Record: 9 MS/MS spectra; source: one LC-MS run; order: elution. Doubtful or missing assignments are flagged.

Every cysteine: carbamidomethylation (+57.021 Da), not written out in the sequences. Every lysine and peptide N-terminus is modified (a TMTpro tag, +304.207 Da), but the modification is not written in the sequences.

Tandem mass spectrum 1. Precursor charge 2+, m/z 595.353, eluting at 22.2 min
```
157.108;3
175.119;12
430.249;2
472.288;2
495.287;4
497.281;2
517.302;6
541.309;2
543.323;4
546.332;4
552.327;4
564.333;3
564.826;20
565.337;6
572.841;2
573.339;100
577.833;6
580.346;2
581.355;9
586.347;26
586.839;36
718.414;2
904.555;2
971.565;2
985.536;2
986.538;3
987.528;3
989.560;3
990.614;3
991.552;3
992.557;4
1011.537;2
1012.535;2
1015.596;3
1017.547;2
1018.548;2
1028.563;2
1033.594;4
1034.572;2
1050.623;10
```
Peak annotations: none made
Putative peptide: no confident match

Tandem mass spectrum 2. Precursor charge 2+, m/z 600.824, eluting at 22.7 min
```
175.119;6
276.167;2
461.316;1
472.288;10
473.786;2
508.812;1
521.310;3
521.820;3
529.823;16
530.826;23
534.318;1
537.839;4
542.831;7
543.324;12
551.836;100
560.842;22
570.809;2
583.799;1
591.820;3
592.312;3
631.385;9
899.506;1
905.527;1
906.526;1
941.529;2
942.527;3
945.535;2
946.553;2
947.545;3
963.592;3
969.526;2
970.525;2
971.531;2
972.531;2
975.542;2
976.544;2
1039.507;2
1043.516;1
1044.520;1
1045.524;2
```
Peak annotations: 551.836: parent-H3PO4^2+; 472.288: y4; 631.385: b3-H3PO4; 175.119: y1; 592.312: parent-NH3^2+; 591.820: parent-H2O^2+; 276.167: y2; 461.316: b1
Putative peptide: RTS[+79.9663]PVTR
Confidence: 0.50
Lower-ranked matches: RT[+79.9663]SPVTR (0.10)

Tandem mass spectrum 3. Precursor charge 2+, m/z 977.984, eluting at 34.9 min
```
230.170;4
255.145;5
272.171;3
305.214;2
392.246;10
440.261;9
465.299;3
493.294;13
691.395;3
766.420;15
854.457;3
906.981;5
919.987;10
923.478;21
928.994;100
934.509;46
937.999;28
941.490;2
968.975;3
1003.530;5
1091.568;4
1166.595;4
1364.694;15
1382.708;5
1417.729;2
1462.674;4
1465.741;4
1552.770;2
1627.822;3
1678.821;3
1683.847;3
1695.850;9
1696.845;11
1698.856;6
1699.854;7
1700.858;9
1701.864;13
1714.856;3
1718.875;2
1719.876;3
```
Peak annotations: 928.994: parent-H3PO4^2+; 934.509: y9; 923.478: b6-H3PO4; 766.420: y7; 1364.694: y13-H3PO4; 493.294: b2; 392.246: b1; 440.261: y4; 255.145: y2-NH3; 1003.530: y10-H3PO4; 1166.595: y11-H3PO4; 1091.568: b8-H3PO4; 1465.741: y14-H3PO4; 1462.674: y13; 691.395: b4; 272.171: y2; 465.299: a2; 968.975: parent-H2O^2+; 854.457: b5; 1417.729: b11-H3PO4; 305.214: cleaved tag
Putative peptide: STPTYS[+79.9663]PAPTQPAPR
Confidence: 0.99
Modified residues: phosphorylation on S6
Organism: Homo sapiens
Residues the ladder does not order: P3-T4, P7-A8, P9-Q11, P12-A13, P14-R15

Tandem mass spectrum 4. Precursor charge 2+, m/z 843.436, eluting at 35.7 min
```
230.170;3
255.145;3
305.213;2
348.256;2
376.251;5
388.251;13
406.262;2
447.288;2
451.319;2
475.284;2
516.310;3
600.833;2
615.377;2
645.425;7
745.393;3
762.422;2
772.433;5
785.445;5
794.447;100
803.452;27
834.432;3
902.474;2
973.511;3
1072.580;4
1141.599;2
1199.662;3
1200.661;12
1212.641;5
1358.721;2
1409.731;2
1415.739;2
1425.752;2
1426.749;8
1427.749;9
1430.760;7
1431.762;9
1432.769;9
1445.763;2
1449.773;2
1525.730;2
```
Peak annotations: 376.251: b1; 516.310: b3-H3PO4; 255.145: y2-NH3; 834.432: parent-NH3^2+; 615.377: b4-H3PO4; 447.288: b2; 305.213: cleaved tag; 348.256: a1
Putative peptide: AAS[+79.9663]VAAATTSPTPR picked at isotope +1
Confidence: 0.45
Lower-ranked matches: AASVAAATTS[+79.9663]PTPR picked at isotope +1 (0.15); AASVAAATTSPT[+79.9663]PR picked at isotope +1 (0.05); AASVAAAT[+79.9663]TSPTPR picked at isotope +1 (0.05)

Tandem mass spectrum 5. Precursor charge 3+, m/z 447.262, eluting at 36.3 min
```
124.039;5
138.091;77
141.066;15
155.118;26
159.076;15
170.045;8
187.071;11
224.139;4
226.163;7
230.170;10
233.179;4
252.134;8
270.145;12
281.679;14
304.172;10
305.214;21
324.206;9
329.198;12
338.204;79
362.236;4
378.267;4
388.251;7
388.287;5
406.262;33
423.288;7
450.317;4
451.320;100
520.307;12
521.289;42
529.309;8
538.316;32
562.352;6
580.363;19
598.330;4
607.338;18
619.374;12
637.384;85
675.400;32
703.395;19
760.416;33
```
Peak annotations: 451.320: y1; 637.384: y3; 521.289: b2; 760.416: b5; 406.262: b1; 675.400: a4; 305.214: cleaved tag; 703.395: b4; 580.363: y2; 159.076: int(GE-CO); 281.679: y2-H2O^2+; 619.374: y3-H2O; 187.071: int(GE); 226.163: y1^2+; 562.352: y2-H2O; 378.267: a1
Putative peptide: TDS[-18.0106]IGEK
Confidence: 0.90
Modified residues: dehydration on S3
Organism: Homo sapiens
Residues the ladder does not order: S3-I4

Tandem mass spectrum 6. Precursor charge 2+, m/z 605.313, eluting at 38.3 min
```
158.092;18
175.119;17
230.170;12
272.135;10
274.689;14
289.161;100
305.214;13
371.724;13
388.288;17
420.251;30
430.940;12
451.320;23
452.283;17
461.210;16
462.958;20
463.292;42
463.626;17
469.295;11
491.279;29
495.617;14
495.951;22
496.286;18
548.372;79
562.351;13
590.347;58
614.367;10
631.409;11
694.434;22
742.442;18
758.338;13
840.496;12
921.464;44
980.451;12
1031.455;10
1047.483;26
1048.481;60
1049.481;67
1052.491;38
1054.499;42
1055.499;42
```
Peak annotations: 289.161: y3; 921.464: b6; 158.092: y1-NH3; 175.119: y1; 452.283: b1; 461.210: y5; 305.214: cleaved tag; 758.338: y8; 272.135: y3-NH3
Putative peptide: FVS[-18.0106]EGDGGR
Confidence: 0.85
Modified residues: dehydration on S3
Organism: Homo sapiens
Residues the ladder does not order: V2-E4, G5-D6

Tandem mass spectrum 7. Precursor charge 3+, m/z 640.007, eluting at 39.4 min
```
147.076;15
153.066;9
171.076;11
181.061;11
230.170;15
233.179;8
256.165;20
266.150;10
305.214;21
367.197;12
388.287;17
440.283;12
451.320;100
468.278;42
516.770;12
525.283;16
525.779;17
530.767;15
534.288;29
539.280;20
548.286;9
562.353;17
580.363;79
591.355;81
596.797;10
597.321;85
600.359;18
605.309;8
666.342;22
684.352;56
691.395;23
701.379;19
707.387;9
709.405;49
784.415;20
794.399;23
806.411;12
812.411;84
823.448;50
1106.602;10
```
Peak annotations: 451.320: y1; 597.321: b2; 812.411: b4; 580.363: y2; 684.352: b3; 823.448: y4; 709.405: y3; 468.278: b1; 691.395: y3-H2O; 794.399: b4-H2O; 666.342: b3-H2O; 305.214: cleaved tag; 784.415: a4; 562.353: y2-H2O; 440.283: a1; 171.076: int(S[-18.0106]T); 1106.602: y7; 153.066: int(S[-18.0106]T-H2O)
Putative peptide: YESQLS[-18.0106]TNEEK
Confidence: 0.65
Lower-ranked matches: YESQLST[-18.0106]NEEK (0.25)
Organism: Homo sapiens

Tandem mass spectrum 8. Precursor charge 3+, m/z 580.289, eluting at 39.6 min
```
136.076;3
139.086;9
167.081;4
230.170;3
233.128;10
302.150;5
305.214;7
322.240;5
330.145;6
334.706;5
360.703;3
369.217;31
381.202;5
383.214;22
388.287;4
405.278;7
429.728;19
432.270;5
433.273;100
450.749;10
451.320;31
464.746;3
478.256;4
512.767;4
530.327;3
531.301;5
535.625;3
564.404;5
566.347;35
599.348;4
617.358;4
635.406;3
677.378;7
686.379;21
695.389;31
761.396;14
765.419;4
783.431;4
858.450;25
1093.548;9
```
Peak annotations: 433.273: b1; 566.347: y2; 695.389: y3; 451.320: y1; 858.450: y4; 686.379: b4-H3PO4; 429.728: y4^2+; 677.378: y3-H2O; 305.214: cleaved tag; 405.278: a1; 512.767: y6-H3PO4^2+; 783.431: b5-H3PO4; 617.358: b3; 599.348: b3-H2O; 478.256: y5^2+; 136.076: immonium Y; 530.327: b2
Putative peptide: QPSS[+79.9663]PYEDK
Confidence: 0.99
Modified residues: phosphorylation on S4
Organism: Homo sapiens
Residues the ladder does not order: none

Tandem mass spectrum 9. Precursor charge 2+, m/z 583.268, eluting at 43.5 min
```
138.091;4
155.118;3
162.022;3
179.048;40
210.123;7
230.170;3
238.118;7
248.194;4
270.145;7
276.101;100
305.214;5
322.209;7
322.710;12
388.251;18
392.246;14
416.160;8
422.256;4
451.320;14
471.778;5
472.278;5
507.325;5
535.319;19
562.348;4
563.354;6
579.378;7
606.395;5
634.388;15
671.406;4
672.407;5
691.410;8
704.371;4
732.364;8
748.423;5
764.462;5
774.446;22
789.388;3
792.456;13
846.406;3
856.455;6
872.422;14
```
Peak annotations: 276.101: y2; 179.048: y1; 535.319: b2-H3PO4; 634.388: b3-H3PO4; 872.422: b5-H2O; 792.456: b5-H3PO4; 416.160: y4-H2O; 732.364: b3; 691.410: b4-H3PO4; 305.214: cleaved tag; 704.371: a3; 789.388: b4
Putative peptide: T[+79.9663]FVGTPC
Confidence: 0.99
Modified residues: phosphorylation on T1
Residues the ladder does not order: T1-V3

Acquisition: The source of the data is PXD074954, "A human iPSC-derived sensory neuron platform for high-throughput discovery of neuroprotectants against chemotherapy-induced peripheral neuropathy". Sample source (organism): Homo sapiens. Experimental condition: run type: fraction series; extract: Fe-NTA phosphopeptide enrichment; fraction: 11. The peptides result from digestion with trypsin. Spectra were recorded on Orbitrap Ascend using HCD fragmentation.